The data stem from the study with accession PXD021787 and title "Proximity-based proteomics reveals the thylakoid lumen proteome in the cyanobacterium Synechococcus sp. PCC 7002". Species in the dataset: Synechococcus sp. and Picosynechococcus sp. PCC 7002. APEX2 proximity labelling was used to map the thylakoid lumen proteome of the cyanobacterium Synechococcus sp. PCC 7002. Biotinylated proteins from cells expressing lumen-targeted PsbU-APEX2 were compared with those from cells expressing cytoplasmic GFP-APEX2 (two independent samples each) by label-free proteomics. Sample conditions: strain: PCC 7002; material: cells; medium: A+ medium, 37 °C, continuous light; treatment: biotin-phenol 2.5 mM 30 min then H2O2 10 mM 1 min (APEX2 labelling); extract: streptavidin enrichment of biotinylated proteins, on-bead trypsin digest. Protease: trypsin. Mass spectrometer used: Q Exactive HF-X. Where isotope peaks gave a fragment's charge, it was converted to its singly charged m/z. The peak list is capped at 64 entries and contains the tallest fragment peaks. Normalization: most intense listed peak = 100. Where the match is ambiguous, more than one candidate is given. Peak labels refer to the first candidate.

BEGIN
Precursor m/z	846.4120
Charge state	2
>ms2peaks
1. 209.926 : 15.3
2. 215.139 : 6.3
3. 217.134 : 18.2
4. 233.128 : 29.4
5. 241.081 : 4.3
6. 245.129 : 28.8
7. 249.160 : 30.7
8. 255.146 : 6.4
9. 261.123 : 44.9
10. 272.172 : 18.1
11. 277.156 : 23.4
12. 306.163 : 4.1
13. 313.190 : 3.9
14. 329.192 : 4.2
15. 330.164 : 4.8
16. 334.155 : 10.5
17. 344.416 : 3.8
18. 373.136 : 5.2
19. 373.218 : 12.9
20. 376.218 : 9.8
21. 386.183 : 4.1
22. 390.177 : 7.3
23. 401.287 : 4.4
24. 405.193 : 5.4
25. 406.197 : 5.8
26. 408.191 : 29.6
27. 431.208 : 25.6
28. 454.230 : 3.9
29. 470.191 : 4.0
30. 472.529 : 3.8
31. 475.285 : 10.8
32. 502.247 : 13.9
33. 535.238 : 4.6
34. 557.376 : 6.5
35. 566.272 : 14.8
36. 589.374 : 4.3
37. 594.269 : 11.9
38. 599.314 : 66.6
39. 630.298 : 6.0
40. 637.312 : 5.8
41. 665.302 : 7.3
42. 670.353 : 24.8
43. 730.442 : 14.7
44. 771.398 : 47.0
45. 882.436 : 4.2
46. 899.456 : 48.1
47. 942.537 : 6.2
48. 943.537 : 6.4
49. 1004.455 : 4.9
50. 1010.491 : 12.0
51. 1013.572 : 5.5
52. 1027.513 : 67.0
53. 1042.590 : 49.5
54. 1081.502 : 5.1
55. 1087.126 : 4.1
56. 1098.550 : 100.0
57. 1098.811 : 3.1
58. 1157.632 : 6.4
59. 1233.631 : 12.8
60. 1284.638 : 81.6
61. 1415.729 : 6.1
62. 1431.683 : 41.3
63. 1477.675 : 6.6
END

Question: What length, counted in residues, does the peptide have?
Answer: It has 14 residues.

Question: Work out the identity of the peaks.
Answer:
* 272.172 = y(2)+
* 373.218 = y(3)+
* 599.314 = y(5)+
* 670.353 = y(6)+
* 771.398 = y(7)+
* 899.456 = y(8)+
* 1027.513 = y(9)+
* 1098.550 = y(10)+
* 1284.638 = y(11)+
* 261.123 = b(2)+
* 408.191 = b(3)+
* 594.269 = b(4)+
* 665.302 = b(5)+
* 255.146 = y(2)-NH3+
* 882.436 = y(8)-NH3+
* 1010.491 = y(9)-NH3+
* 390.177 = b(3)-H2O+
* 1004.455 = b(8)-H2O+
* 233.128 = a(2)+
* 566.272 = a(4)+
* 637.312 = a(5)+
* 217.134 = internal PF-CO
* 245.129 = internal PF
* 334.155 = internal FW
* 386.183 = internal WAQ
* 405.193 = internal FWA
* 431.208 = internal PFW
* 502.247 = internal PFWA
* 630.298 = internal PFWAQ

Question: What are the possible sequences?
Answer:
  YPFWAQQTAPETPR	0.99

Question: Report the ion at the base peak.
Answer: Peak at m/z 1098.550, assigned y(10)+: the last 10 residues (AQQTAPETPR), charge 1+.

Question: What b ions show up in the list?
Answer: b2, b3, b4 and b5.

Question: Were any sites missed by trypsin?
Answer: Missed cleavages: none.